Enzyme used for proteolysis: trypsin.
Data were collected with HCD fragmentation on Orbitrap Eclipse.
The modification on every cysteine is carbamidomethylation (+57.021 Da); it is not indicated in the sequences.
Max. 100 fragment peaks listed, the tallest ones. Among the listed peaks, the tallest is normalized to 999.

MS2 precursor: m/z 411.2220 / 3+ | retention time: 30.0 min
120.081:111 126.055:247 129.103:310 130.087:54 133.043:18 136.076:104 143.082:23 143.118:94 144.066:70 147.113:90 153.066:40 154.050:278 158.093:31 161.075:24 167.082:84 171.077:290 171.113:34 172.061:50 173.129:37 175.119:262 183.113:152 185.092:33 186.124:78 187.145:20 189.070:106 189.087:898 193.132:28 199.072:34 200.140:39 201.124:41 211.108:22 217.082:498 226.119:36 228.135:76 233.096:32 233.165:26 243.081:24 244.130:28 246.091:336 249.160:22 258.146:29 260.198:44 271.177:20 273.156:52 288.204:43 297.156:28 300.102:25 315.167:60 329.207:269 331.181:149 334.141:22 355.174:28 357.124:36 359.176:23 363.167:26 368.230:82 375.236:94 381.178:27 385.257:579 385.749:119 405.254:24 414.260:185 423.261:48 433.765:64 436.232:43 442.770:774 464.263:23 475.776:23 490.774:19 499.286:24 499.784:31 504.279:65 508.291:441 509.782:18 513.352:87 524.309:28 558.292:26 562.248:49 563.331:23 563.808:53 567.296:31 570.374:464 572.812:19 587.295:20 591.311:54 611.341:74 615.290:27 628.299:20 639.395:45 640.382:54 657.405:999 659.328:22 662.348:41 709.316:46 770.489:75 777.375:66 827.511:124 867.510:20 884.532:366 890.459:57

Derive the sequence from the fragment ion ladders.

The precursor's neutral mass is 1230.644 Da, given m/z 411.2220 and charge 3+.

y series, read from the C-terminus, starting from water plus a proton (19.018):
y1 175.119: +156.101 = R
y2 288.204: +113.085 = L/I
y3 385.257: +97.053 = P
y4 513.352: +128.095 = K
y5 570.374: +57.022 = G
y6 657.405: +87.031 = S
y7 770.489: +113.084 = L/I
y8 827.511: +57.022 = G
y9 884.532: +57.021 = G
Subtract the last y ion from the whole peptide (MH+): 347.12 = an unassigned stretch

The steps fix (347.12 Da)GGLSGKPLR, where a mass stands for residues that they leave open. L = Leu or Ile.

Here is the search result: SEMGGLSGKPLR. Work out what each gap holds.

- SEM: calculated 347.115, observed 347.12
Total: 1230.639 Da calculated, 1230.644 Da from the precursor.

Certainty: 0.99
Ion assignments: 143.118 = internal GL-28, 158.093 = y1-17, 161.075 = internal MG-28, 171.113 = internal GL, 173.129 = internal LS-28, 175.119 = y1, 183.113 = internal LS-18, 186.124 = internal GK, 189.070 = internal MG, 189.087 = a2, 193.132 = y3(2+), 199.072 = b2-18, 201.124 = internal LS, 217.082 = b2, 228.135 = internal GGL, 246.091 = internal MGG, 258.146 = internal GLS, 271.177 = y2-17, 273.156 = internal SGK, 288.204 = y2, 315.167 = internal GGLS, 329.207 = y6(2+), 359.176 = internal MGGL, 368.230 = y3-17, 385.257 = y3, 385.749 = y7(2+), 405.254 = y8-18(2+), 414.260 = y8(2+), 433.765 = y9-18(2+), 442.770 = y9(2+), 499.286 = y10-18(2+), 508.291 = y10(2+), 513.352 = y4, 563.808 = y11-18(2+), 570.374 = y5, 572.812 = y11(2+), 639.395 = y6-18, 640.382 = y6-17, 657.405 = y6, 770.489 = y7, 827.511 = y8, 867.510 = y9-17, 884.532 = y9
Apparently also in the isolation window: VDKLDASESLR/3 at m/z 411.56, with 375.236 = y3, 504.279 = y4, 591.311 = y5, 662.348 = y6, 777.375 = y7, 890.459 = y8